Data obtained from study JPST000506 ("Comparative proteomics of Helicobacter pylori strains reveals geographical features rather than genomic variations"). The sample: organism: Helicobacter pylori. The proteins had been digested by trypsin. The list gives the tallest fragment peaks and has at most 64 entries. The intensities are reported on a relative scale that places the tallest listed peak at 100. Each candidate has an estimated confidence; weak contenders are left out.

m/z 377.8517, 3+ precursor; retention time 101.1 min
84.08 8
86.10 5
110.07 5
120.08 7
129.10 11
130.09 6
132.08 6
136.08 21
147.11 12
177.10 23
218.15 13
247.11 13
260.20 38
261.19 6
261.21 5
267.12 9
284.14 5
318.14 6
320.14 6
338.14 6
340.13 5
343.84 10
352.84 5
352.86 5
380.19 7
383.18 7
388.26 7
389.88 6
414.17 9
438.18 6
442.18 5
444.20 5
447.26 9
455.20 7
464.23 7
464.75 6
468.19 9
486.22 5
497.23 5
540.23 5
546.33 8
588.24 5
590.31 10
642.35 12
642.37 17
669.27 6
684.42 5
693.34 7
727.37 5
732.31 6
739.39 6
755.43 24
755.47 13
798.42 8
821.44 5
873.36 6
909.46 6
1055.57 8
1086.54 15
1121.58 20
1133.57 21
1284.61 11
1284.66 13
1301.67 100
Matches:
#1 (+57.02)-FEAHNTDLK (confidence 80%)
#2 FE(+57.02)AHNTDLK (confidence 5%)
The doubt is over which residue is modified.
Ion assignments (best match): {"147.11": "y1+", "260.20": "y2+", "590.31": "y5+", "727.37": "y6+", "798.42": "y7+", "464.23": "y8++", "129.10": "y1-H2O+", "130.09": "y1-NH3+", "909.46": "y8-H2O+", "320.14": "b5-NH3++", "177.10": "a1+", "468.19": "HNTD internal", "84.08": "K-NH3 immonium", "86.10": "L/I immonium", "110.07": "H immonium", "120.08": "F immonium"}